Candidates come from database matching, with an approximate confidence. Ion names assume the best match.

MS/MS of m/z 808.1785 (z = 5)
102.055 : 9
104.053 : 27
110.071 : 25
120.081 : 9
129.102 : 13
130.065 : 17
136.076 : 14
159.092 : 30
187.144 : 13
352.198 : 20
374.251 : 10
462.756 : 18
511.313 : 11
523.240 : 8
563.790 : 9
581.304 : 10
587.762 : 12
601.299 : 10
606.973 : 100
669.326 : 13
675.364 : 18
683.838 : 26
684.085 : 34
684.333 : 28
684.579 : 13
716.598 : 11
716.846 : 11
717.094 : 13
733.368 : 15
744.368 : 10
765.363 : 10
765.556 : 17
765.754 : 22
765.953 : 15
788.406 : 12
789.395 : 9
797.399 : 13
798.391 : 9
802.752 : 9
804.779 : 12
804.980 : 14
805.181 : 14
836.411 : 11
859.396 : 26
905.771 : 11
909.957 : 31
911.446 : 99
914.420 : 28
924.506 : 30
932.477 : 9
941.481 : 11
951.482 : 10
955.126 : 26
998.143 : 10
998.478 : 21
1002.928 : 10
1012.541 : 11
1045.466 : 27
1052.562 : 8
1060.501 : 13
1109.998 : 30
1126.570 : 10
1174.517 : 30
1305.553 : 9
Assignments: 374.251 = y3 | 511.313 = y4 | 951.482 = y7 | 669.326 = y10(2+) | 733.368 = y11(2+) | 797.399 = y12(2+) | 909.957 = y14(2+) | 606.973 = y14(3+) | 911.446 = y21(3+) | 955.126 = y22(3+) | 998.143 = y23(3+) | 352.198 = b3 | 581.304 = b5 | 744.368 = b6 | 859.396 = b7 | 1045.466 = b8 | 523.240 = b8(2+) | 1174.517 = b9 | 587.762 = b9(2+) | 1305.553 = b10 | 1109.998 = b17(2+) | 187.144 = a2 | 804.779 = prec-NH3(5+) | 102.055 = immonium E | 104.053 = immonium M | 110.071 = immonium H | 136.076 = immonium Y | 159.092 = immonium W | 804.980 = prec-NH3(5+) M+1 | 805.181 = prec-NH3(5+) M+2 | 998.478 = y23(3+) M+1
Sequence: TLHTQYDWEMPEWVRMDPQQKEAWYNYHKAR
Conf.: near certain, 99%
Precursor error: -0.3 ppm | Cleavages seen: 14 of 30 | From protein: Sulfatase (Amuc_1033, B2UQX4) | Location: 297-327 | Measured neutral mass: 4035.856 Da

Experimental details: The sample under study is from Akkermansia muciniphila ATCC BAA-835. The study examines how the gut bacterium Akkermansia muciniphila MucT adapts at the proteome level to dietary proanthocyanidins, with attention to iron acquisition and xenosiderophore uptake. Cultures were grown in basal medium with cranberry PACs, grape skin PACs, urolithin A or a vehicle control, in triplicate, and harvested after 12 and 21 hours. The sample: strain: MucT (ATCC BAA-835); material: cells; medium: basal medium; treatment: vehicle control; time: 12 h. Proteins were subjected to digestion with trypsin. These are HCD spectra acquired on Orbitrap Exploris 480.